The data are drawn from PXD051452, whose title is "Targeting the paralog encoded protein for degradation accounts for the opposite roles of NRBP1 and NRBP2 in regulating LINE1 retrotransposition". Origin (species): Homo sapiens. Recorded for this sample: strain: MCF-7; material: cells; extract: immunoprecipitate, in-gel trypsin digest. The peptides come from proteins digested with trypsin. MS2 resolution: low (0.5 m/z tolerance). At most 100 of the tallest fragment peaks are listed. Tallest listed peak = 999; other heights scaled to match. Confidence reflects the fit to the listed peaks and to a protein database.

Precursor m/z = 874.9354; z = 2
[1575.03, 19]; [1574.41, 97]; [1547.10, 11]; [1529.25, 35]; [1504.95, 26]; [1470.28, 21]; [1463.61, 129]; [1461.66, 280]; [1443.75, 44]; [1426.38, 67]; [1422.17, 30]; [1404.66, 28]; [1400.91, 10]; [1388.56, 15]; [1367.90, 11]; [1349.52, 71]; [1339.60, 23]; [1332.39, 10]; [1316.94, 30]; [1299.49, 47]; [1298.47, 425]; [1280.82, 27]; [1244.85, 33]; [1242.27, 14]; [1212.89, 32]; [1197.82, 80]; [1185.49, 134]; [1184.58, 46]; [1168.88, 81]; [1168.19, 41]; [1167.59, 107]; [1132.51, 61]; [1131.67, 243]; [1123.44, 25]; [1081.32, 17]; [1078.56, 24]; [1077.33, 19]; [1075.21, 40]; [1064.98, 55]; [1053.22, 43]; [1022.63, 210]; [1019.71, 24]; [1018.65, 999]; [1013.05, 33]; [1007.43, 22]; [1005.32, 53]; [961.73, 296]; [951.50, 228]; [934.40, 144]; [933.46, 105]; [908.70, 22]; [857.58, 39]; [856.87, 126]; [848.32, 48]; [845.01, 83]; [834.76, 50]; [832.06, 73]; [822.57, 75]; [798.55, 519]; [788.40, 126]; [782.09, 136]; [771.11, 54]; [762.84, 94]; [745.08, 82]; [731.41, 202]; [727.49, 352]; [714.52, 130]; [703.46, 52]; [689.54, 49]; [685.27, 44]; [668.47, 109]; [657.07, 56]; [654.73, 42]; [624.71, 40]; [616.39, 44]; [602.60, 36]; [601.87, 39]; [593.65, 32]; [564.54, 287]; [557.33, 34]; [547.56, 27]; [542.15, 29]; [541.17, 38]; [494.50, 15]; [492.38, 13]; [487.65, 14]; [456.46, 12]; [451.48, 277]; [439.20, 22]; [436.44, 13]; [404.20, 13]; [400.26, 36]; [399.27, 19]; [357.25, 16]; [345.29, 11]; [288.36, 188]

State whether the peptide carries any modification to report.
Yep: dioxidation on W5.

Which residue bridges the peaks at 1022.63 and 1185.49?
A residue mass of 163.06, that of tyrosine (Y), matches the observed gap of 162.86.

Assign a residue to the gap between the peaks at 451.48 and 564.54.
Spacing 113.06 -> leucine or isoleucine (L/I), residue mass 113.08.

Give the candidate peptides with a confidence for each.
DAVNW(diox)LGYAYLYIR 0.90

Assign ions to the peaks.
1018.65 → y8
798.55 → y6
1298.47 → b11
727.49 → y5
961.73 → y7
564.54 → y4
1461.66 → b12
451.48 → y3
1131.67 → y9
951.50 → b8
1022.63 → b9
731.41 → b6
288.36 → y2
934.40 → b8-NH3
782.09 → y12(2+)
1185.49 → b10
714.52 → b6-NH3
1463.61 → y11
788.40 → b7
1167.59 → b10-H2O
933.46 → b8-H2O
1132.51 → y9 M+1
703.46 → a6
1299.49 → b11 M+1
1443.75 → b12-H2O
400.26 → b4
1019.71 → y8 M+1

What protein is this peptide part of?
U5 small nuclear ribonucleoprotein 200 kDa helicase (SNRNP200, O75643), residues 915 to 928.